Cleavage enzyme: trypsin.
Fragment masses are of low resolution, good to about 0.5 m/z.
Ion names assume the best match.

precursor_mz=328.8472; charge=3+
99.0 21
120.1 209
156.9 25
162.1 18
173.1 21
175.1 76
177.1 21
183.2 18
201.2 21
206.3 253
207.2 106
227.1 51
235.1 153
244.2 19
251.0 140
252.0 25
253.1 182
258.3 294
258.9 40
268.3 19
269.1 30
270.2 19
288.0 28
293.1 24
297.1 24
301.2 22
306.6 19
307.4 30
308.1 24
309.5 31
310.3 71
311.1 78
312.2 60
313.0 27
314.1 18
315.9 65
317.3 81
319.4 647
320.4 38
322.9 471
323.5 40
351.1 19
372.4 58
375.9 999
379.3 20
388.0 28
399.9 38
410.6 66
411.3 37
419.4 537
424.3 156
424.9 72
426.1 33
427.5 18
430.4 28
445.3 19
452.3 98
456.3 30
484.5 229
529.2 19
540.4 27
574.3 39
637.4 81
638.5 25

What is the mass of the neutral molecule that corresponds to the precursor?
The expression (m/z − 1.00728) × 3 evaluates to 983.520 Da.

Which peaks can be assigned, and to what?
imm F 120.1, y3++ 206.3, b2 235.1, y6+++ 251.0, y5++ 319.4, parent-H2O+++ 322.9, y6++ 375.9, y7++ 419.4, b5 574.3, y5 637.4, y5 iso1 638.5

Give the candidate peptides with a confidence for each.
FSLPEVHR
Assignment confidence: secure

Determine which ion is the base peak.
The signal at m/z 375.9 corresponds to y6++, namely the last 6 residues (LPEVHR), charge 2+.

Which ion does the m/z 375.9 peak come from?
Peak m/z 375.9 -> y6++: the last 6 residues (LPEVHR), charge 2+.

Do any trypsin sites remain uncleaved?
None.